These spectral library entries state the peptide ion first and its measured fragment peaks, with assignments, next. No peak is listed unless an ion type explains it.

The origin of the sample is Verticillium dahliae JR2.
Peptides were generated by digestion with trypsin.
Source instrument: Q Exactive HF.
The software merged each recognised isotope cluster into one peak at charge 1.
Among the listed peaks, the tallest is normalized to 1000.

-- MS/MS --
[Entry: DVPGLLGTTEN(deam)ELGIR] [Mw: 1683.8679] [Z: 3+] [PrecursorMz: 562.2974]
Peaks
(127.087, 102) int PG-CO
(143.118, 40) int GL-CO
(155.082, 292) int PG
(158.092, 19) y1-NH3
(171.112, 40) int GL
(175.119, 173) y1
(185.092, 31) int TT-H2O
(187.108, 1000) a2
(197.128, 16) int VP
(203.103, 66) int TT
(213.087, 38) int TE-H2O
(215.103, 134) b2
(217.082, 47) int EN(deam)-CO
(231.097, 52) int TE
(245.077, 40) int EN(deam)
(268.166, 527) int PGL
(288.203, 31) y2
(328.197, 33) y3-NH3
(345.224, 340) y3
(381.250, 138) int PGLL
(438.272, 70) int PGLLG
(441.279, 17) y4-NH3
(458.309, 464) y4
(569.335, 34) y5-H2O
(587.352, 319) y5
(684.370, 19) y6-H2O
(685.350, 48) y6-NH3
(702.379, 736) y6
(813.417, 83) y7-H2O
(831.422, 269) y7
(932.468, 130) y8
(1033.512, 60) y9
(1072.531, 59) y10-H2O
(1073.520, 16) y10-NH3
(1090.540, 228) y10
(1203.617, 54) y11
(1470.773, 82) y14
Est. probability: 99%

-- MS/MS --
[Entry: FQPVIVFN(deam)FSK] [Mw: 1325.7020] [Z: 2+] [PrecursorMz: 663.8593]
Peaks
(120.081, 1000) immonium F
(129.103, 68) y1-H2O
(130.086, 12) y1-NH3
(147.113, 38) y1
(169.134, 321) int PV-CO
(185.165, 14) int VI-CO
(197.129, 338) int PV
(213.159, 32) int VI
(234.145, 54) y2
(248.139, 27) a2
(259.108, 172) b2-NH3
(263.102, 12) int FN(deam)
(276.134, 302) b2
(310.212, 224) int PVI
(362.172, 11) int VFN(deam)
(381.213, 157) y3
(409.283, 87) int PVIV
(496.240, 153) y4
(556.347, 38) int PVIVF
(643.310, 221) y5
(671.376, 73) int PVIVFN(deam)
(742.379, 193) y6
(855.460, 254) y7
(1033.570, 10) y9-H2O
(1051.583, 491) y9
Est. probability: 99%

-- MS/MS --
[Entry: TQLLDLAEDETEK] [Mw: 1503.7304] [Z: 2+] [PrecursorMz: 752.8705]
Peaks
(129.103, 87) y1-H2O
(130.086, 30) y1-NH3
(147.113, 58) y1
(199.181, 45) int LL-CO
(201.088, 24) int AE
(202.119, 48) a2
(212.103, 68) b2-H2O
(213.087, 33) b2-NH3
(227.175, 25) int LL
(229.119, 32) int LD
(230.114, 1000) b2
(325.187, 38) b3-H2O
(326.170, 50) b3-NH3
(342.203, 45) int LLD
(343.198, 403) b3
(377.203, 71) y3
(438.274, 108) b4-H2O
(456.281, 32) b4
(488.236, 23) y4-H2O
(506.247, 71) y4
(553.298, 37) b5-H2O
(554.288, 25) b5-NH3
(571.311, 40) b5
(621.275, 120) y5
(821.354, 279) y7
(934.440, 239) y8
(1049.464, 429) y9
(1162.548, 373) y10
(1275.633, 428) y11
Est. probability: 99%